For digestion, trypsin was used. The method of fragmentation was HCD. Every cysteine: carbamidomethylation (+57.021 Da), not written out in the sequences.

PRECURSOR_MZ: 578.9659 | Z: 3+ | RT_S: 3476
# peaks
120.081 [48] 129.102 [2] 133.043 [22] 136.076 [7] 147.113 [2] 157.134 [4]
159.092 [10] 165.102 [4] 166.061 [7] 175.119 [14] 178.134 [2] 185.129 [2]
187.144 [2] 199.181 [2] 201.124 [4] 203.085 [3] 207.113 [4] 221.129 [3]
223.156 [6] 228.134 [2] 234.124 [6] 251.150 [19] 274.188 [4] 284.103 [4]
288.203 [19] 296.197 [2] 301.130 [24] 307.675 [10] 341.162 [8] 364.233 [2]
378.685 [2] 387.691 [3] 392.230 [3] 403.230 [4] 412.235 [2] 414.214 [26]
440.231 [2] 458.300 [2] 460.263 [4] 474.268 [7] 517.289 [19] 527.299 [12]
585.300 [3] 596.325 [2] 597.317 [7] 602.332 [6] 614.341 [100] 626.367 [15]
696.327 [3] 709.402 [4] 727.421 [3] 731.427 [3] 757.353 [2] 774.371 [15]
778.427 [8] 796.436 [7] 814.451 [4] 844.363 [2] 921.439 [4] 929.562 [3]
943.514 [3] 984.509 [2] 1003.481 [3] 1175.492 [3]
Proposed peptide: YHILVTSFCPGWVR
P(correct): 99%
Modified residues: only the fixed ones
Formula: C82H119N21O19S
Calculated monoisotopic mass: 1733.8712 Da
Precursor mass error: +2.7 ppm
Intensity explained: 76%
Measured neutral mass: 1733.876 Da
Order not shown by the fragments: Y1-H2
Peaks accounted for:
120.081: immonium F
133.043: immonium C(cam)
136.076: immonium Y
159.092: immonium W
175.119: y1+
201.124: int VT
223.156: int HI-CO
251.150: int HI
274.188: y2+
301.130: b2+
307.675: y5++
341.162: int PGW
364.233: int HIL
387.691: y6++
414.214: b3+
440.231: int PGWV
460.263: y3+
517.289: y4+
527.299: b4+
597.317: y5-NH3+
614.341: y5+
626.367: b5+
709.402: b6-H2O+
727.421: b6+
757.353: y6-NH3+
774.371: y6+
796.436: b7-H2O+
814.451: b7+
921.439: y7+
943.514: b8-H2O+